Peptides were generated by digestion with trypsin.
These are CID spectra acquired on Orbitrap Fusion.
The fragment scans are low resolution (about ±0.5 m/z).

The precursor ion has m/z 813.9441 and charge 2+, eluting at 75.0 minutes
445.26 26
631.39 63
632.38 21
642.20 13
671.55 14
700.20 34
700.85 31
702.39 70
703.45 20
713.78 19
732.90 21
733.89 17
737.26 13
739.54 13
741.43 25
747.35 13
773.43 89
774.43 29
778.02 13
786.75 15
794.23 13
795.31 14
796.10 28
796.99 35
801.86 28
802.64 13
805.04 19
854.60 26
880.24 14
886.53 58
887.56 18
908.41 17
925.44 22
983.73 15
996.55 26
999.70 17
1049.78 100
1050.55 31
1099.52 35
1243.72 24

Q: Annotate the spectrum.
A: 445.26 [y4], 631.39 [y5], 632.38 [y5 M+1], 702.39 [y6], 703.45 [y6 M+1], 741.43 [b7], 773.43 [y7], 774.43 [y7 M+1], 805.04 [precursor-H2O²⁺], 854.60 [b8], 886.53 [y8], 887.56 [y8 M+1], 908.41 [b9-NH3], 925.44 [b9], 996.55 [b10], 999.70 [y9], 1243.72 [y11]

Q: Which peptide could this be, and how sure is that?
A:
#1 VNGIDELIAAWQAAR - firm, 99%

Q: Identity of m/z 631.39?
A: Peak at m/z 631.39, assigned y5: the last 5 residues (WQAAR), charge 1+.

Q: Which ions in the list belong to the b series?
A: b7, b8, b9 and b10.

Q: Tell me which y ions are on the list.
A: y4, y5, y6, y7, y8, y9 and y11.

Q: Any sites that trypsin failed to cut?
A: Count: 0.